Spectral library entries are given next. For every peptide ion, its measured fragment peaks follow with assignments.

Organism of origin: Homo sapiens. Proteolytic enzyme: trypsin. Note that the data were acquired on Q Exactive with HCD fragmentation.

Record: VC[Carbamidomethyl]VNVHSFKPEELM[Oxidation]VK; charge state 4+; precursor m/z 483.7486
102.055|0.07 <imm(E)>
110.071|0.29 <imm(H)>
113.060|0.13
114.055|0.07
117.102|0.23
120.081|0.09 <imm(F)>
129.102|0.77 <y1-H2O>
130.086|0.11 <y1-NH3>
133.043|0.22 <imm(C(cam))>
136.075|0.10
141.102|0.08
143.118|0.08
147.113|0.20 <y1>
157.133|0.63
169.097|0.14
174.055|0.08
175.119|0.10
185.128|0.26
186.123|0.09
187.090|0.07
191.081|0.22
214.119|0.16
215.085|0.11
225.098|0.09
227.102|0.08
232.111|0.76 <a2>
243.079|0.10
246.181|0.07 <y2>
260.106|0.32 <b2>
278.166|0.07
303.883|0.07
351.178|0.07 <internal NVH>
367.161|0.10
374.149|0.18 <internal C[Carbamidomethyl]VN>
385.170|0.09
399.223|0.09 <y7-CH4SO^2+>
412.145|0.07
431.222|0.28 <y7^2+>
435.271|0.23
454.236|0.13 <y11^3+>
473.215|0.07 <b4>
506.300|0.08 <y4>
555.324|0.46
558.296|0.11 <y14^3+>
564.313|1.00
588.298|0.23
590.306|0.09
605.966|0.11
610.275|0.06
611.638|0.16 <y15^3+>
635.342|0.11 <y5>
648.849|0.14 <y11-CH4SO^2+>
662.327|0.07
677.400|0.07
680.848|0.25 <y11^2+>
713.369|0.08
755.406|0.14 <y13-CH4SO^2+>
764.385|0.09 <y6>
778.894|0.08 <y13-NH3^2+>
787.404|0.24 <y13^2+>
797.438|0.28 <y7-CH4SO>
844.371|0.07
861.437|0.52 <y7>
1223.629|0.07 <y10>
ID confidence: very strong, 99%

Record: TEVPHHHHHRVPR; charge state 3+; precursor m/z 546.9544
110.071|0.13 <imm(H)>
120.081|0.03
129.102|0.07
133.701|0.02
136.812|0.04
136.817|0.02
140.070|0.02
147.112|0.03
157.108|0.02 <y1-H2O>
165.102|0.03
166.060|0.06
175.088|0.02
175.118|0.08 <y1>
203.102|0.28 <a2>
207.123|0.03 <internal PH-CO>
213.087|0.02 <b2-H2O>
231.097|0.70 <b2>
235.118|0.16 <internal PH>
242.149|0.02
244.165|0.07
272.171|0.03 <y2>
275.124|0.03 <internal HH>
276.133|0.09
303.873|0.07
330.164|0.03 <b3>
332.702|0.02 <y5^2+>
333.138|0.02
359.196|0.02
371.241|0.02 <y3>
401.231|0.05 <y6^2+>
404.881|0.09
405.216|0.09
408.879|0.02
431.565|0.03
437.233|0.26 <y10^3+>
445.755|0.02
446.256|0.02
464.582|0.02
469.761|0.12 <y7^2+>
481.275|0.02
512.226|0.02
513.208|0.09
514.265|0.02
514.769|0.22
529.245|0.02
529.776|0.02 <y8-NH3^2+>
530.234|0.19
538.291|0.32 <y8^2+>
577.300|0.02
581.361|0.02
598.308|0.02 <y9-NH3^2+>
606.822|0.16 <y9^2+>
611.811|0.02
623.762|0.02
634.335|0.02
646.834|0.12 <y10-NH3^2+>
655.346|1.00 <y10^2+>
681.427|0.01
696.866|0.02
704.881|0.20 <y11^2+>
769.402|0.03 <y12^2+>
801.454|0.02 <y6>
891.508|0.02
1421.697|0.02
ID confidence: very strong, 99%

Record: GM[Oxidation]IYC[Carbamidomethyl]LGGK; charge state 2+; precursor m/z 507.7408
110.071|0.07
113.071|0.15
120.081|0.12
124.039|1.00
127.087|0.09
129.102|0.38 <y1-H2O>
130.086|0.08 <y1-NH3>
133.043|0.06 <imm(C(cam))>
136.076|0.13 <imm(Y)>
141.066|0.32 <b2-CH4SO>
143.118|0.04
145.060|0.05
147.113|0.12 <y1>
155.081|0.19
158.092|0.04
169.133|0.04
175.119|0.17
181.097|0.05
186.124|0.05 <y2-H2O>
188.037|0.55
197.128|0.07
199.180|0.12
204.134|0.12 <y2>
205.064|0.79 <b2>
224.103|0.06
226.155|0.07
233.131|0.04
246.127|0.04
249.159|0.06
252.097|0.04
254.149|0.07 <b3-CH4SO>
261.155|0.37 <y3>
274.121|0.04
277.154|0.04
290.152|0.04 <a3>
294.144|0.09
302.149|0.04
309.119|0.08
318.148|0.08 <b3>
324.100|0.12
327.129|0.04
331.144|0.05 <internal C[Carbamidomethyl]LG>
346.176|0.09
365.182|0.04
366.184|0.08
374.239|0.32 <y4>
377.214|0.13
394.236|0.06
421.213|0.23
437.185|0.21 <internal IYC[Carbamidomethyl]>
447.230|0.06
475.741|0.26 <prec-CH4SO^2+>
530.328|0.07
534.270|0.46 <y5>
540.277|0.46
659.371|0.17
687.344|0.33
697.332|0.91 <y6>
744.366|0.62
787.466|0.25
810.416|0.76 <y7>
820.406|0.05
841.420|0.07
908.423|0.04
ID confidence: very strong, 99%